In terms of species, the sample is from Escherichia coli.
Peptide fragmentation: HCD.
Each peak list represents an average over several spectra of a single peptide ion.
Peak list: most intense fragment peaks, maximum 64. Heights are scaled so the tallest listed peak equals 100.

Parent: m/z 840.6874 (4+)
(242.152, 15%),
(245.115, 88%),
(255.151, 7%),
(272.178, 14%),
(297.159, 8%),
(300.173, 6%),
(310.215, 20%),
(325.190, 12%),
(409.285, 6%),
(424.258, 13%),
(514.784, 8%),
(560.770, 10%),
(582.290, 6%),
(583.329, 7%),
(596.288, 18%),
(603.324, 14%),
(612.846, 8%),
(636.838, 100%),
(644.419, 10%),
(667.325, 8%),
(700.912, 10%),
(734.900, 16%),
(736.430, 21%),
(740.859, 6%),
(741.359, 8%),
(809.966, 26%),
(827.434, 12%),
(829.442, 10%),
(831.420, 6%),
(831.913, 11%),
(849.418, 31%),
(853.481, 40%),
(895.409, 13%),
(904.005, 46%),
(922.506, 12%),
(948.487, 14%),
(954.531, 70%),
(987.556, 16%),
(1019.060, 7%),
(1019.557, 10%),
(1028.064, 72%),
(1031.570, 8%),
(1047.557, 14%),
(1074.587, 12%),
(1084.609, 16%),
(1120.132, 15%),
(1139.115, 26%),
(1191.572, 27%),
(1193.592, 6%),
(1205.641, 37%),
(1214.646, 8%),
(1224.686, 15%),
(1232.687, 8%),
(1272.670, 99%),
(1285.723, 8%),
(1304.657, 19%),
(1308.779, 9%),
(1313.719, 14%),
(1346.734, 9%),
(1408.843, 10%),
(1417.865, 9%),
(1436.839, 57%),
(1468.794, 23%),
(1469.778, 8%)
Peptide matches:
* WLETHPMPQALFTTSF[Deamidated]ALLQGVMDVTLRR, probability 90%
Molecular formula: C153H239N39O42S2 | Monoisotopic mass: 3358.7206 Da | Backbone bonds with an ion: 8 of 28 | Taxon: Escherichia coli
Fragment assignments: a(2) at 272.178, b(2) at 300.173, b(9) 2+ at 560.770, b(10) 2+ at 596.288, y(5) at 644.419, b(5) at 667.325, y(12) 2+ at 700.912, y(13) 2+ at 736.430, y(18)-H2O 2+ at 1019.557, b(10) at 1191.572, b(11) at 1304.657